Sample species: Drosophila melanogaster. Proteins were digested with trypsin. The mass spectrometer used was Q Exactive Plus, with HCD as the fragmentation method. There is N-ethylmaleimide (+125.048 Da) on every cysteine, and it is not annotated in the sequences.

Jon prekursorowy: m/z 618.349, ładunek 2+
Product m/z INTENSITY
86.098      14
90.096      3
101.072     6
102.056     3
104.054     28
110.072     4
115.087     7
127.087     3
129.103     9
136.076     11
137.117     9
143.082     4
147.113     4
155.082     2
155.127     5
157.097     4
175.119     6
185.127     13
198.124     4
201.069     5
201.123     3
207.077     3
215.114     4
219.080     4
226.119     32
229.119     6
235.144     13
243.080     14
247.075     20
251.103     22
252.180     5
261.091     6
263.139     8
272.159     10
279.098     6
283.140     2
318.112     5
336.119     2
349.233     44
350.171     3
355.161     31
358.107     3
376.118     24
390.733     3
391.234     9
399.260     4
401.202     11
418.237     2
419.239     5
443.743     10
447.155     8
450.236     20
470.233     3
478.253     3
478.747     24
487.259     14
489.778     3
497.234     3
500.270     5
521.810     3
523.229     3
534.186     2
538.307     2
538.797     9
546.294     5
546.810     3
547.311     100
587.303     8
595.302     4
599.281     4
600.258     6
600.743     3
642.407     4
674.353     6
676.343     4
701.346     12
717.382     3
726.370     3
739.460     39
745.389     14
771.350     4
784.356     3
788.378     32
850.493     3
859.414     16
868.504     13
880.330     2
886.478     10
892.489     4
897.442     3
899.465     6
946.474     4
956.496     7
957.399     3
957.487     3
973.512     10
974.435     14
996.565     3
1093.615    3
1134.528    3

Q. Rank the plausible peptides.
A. AAPQEPPPVPPK[Label:13C(6)15N(2)] 0.99

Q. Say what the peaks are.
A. 101.072: immonium Q | 102.056: immonium E | 115.087: a(2) | 137.117: y(1)-H2O | 143.082: b(2) | 155.127: y(1) | 252.180: y(2) | 349.233: y(3) | 355.161: int. PQE | 391.234: int. PPPV | 489.778: y(9)-H2O++ | 497.234: b(5) | 538.307: y(10)-H2O++ | 538.797: y(10)-NH3++ | 547.311: y(10)++ | 642.407: y(6) | 739.460: y(7) | 850.493: y(8)-H2O | 868.504: y(8) | 996.565: y(9) | 1093.615: y(10)